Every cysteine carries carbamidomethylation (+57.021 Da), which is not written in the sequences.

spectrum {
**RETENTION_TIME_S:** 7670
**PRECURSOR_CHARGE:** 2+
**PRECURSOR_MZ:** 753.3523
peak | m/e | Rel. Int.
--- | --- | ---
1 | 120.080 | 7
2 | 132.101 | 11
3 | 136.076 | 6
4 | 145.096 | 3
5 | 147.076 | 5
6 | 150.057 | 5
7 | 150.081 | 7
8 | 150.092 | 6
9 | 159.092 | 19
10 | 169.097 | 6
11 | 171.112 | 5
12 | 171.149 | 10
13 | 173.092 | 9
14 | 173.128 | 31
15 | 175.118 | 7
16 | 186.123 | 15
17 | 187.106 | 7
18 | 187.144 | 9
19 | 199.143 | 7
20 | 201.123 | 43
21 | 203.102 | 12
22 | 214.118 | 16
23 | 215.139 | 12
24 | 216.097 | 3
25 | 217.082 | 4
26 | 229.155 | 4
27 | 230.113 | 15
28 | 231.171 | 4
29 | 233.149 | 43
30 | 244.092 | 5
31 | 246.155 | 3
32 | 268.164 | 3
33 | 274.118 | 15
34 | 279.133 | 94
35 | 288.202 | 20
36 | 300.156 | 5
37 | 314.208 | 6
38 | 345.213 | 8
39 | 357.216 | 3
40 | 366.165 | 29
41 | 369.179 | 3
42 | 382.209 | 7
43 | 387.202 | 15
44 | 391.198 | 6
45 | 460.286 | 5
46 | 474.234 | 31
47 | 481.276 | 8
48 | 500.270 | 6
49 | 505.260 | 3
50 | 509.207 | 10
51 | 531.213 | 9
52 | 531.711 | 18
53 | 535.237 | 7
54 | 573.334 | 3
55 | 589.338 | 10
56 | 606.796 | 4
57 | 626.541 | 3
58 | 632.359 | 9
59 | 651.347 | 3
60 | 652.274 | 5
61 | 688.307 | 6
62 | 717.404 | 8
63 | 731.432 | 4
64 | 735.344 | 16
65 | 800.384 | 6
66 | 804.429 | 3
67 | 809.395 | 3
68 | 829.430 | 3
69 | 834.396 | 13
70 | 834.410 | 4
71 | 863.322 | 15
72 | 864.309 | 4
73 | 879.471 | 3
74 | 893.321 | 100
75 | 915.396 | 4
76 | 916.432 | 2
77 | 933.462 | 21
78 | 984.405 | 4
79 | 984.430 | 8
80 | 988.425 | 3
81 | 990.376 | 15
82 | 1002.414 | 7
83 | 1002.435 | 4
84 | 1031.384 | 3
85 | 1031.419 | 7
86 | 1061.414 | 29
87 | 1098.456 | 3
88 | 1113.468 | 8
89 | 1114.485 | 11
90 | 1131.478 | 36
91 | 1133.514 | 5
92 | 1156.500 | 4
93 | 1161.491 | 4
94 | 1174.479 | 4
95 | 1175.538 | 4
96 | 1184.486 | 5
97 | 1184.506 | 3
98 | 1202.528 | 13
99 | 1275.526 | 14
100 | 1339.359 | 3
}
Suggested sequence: SLLGEGNEDSEAATL
Probability: 99%
Close rivals: n/a
Modifications: none
Share of listed intensity explained: 24%
Bonds covered: 10 of 14
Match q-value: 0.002
Source protein: Uncharacterized protein (APY09_02135, A0A0V8RYZ1)
Residues: 363-377
Peptide ends: one end was not made by the enzyme
Ion assignments: y(1) at 132.10 | a(2) at 173.13 | b(2) at 201.12 | y(2)-H2O at 215.14 | y(2) at 233.15 | int. GEG at 244.09 | int. LGE at 300.16 | b(3) at 314.21 | y(4)-H2O at 357.22 | b(5) at 500.27 | y(7)-H2O at 688.31 | b(8) at 800.38 | b(9) at 915.40 | b(10)-H2O at 984.43 | y(10)-H2O at 988.43 | b(10) at 1002.44 | b(11)-H2O at 1113.47 | b(11) at 1131.48 | y(12)-H2O at 1174.48 | b(12)-H2O at 1184.51 | b(12) at 1202.53

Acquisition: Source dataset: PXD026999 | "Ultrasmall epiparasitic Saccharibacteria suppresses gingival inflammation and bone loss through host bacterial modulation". Taxon: Schaalia odontolytica. The proteins had been digested by trypsin. Data acquired on Orbitrap Fusion.